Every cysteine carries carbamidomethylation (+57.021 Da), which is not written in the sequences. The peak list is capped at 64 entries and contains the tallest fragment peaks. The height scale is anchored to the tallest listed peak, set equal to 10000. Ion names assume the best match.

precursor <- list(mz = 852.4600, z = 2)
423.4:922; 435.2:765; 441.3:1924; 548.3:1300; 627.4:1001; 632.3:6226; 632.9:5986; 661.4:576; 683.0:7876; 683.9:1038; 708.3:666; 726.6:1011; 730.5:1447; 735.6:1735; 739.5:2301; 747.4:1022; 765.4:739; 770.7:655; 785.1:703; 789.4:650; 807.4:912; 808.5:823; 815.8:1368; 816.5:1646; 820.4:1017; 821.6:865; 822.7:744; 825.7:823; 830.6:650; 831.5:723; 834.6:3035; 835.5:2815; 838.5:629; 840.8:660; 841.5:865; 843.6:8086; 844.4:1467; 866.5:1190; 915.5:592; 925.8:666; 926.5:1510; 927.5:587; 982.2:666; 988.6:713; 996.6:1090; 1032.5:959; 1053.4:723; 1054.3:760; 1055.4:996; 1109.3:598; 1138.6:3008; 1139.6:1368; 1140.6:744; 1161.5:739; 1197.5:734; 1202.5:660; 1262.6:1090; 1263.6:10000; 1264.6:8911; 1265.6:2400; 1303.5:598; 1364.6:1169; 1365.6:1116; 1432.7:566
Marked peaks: y4 at 548.3 | y5 at 708.3 | y6 at 765.4 | y7 at 866.5 | y11 at 1263.6 | y11^2 at 632.3 | y12 at 1364.6 | y12^2 at 683.0 | y13^2 at 739.5 | b4 at 441.3 | b8 at 838.5 | b10 at 996.6 | b12 at 1303.5 | y6-H2O at 747.4 | y13-H2O^2 at 730.5 | b4-H2O at 423.4 | b8-H2O at 820.4 | b11-H2O at 1138.6 | p-H2O^2 at 843.6 | y11+i at 1264.6 | y12+i at 1365.6
Leading candidate: LLLTPGNETGCFLIR (confident)
Precursor error: -1.3 ppm | Explained intensity: 56% | Measured neutral mass: 1702.905 Da | Residues the ladder does not order: P5-E8, L13-R15

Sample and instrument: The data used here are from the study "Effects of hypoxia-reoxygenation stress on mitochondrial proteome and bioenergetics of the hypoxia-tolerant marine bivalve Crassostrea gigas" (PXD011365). The analysed material came from Magallana gigas. Conditions of this sample: material: gill mitochondria; extract: phosphoprotein-enriched mitochondrial proteins. The proteins had been digested by trypsin. Fragment tolerance: 0.5 m/z.